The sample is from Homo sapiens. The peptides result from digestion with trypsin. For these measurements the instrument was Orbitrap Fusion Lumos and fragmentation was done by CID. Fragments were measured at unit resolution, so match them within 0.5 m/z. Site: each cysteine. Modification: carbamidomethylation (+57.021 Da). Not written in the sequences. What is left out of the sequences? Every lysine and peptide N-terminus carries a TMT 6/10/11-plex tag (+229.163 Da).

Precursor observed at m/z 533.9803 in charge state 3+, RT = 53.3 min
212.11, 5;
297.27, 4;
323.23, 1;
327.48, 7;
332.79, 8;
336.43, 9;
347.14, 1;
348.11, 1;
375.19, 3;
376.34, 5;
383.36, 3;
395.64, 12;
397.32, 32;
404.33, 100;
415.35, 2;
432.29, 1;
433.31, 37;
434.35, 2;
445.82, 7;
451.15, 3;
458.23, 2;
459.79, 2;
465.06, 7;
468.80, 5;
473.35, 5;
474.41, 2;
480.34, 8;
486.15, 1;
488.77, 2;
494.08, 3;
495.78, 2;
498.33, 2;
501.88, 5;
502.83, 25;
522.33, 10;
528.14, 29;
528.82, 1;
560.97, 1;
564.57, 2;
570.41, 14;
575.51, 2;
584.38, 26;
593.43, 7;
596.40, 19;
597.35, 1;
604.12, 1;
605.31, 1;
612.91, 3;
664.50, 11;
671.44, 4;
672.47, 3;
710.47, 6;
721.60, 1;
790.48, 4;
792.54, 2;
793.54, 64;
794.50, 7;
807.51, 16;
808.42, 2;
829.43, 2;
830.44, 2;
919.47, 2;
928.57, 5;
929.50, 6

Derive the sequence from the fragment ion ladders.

The uncharged mass of the precursor at m/z 533.9803 (3+) is 1598.919 Da.

In the y series, reading runs from the C-terminus and begins at water plus a proton (19.018):
y1 376.34: +357.32 = K(+229.16)
y2 433.31: +56.97 = G
y3 596.40: +163.09 = Y
y4 710.47: +114.07 = N
y5 807.51: +97.04 = P
Subtract the last y ion from the whole peptide (MH+): 792.42 = unidentified residues

b ions read from the N-terminal end; the starting point is a proton (1.007):
b2 480.34: +479.33 = a gap that could be H + L/I, or S + Y, after taking off the terminal +229.16
b3 593.43: +113.09 = L/I
b4 664.50: +71.07 = A
b5 793.54: +129.04 = E

Partial sequence: {479.33}LAEPNYGK. Each L may be isoleucine.

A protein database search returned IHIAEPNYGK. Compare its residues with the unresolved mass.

Gap 479.33 -> (+229.16)-IH (479.306)
Its calculated mass is 1598.919 Da, and the precursor gives 1598.919.

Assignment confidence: 99%
Identified fragments: 297.27 b3^2+, 332.79 b4^2+, 376.34 y1, 397.32 b5^2+, 404.33 y5^2+, 415.35 y2-H2O, 433.31 y2, 434.35 y2 M+1, 445.82 b6^2+, 468.80 y6^2+, 480.34 b2, 502.83 b7^2+, 528.14 prec-H2O^3+, 584.38 b8^2+, 593.43 b3, 596.40 y3, 597.35 y3 M+1, 612.91 b9^2+, 664.50 b4, 710.47 y4, 790.48 y5-NH3, 793.54 b5, 794.50 b5 M+1, 807.51 y5, 808.42 y5 M+1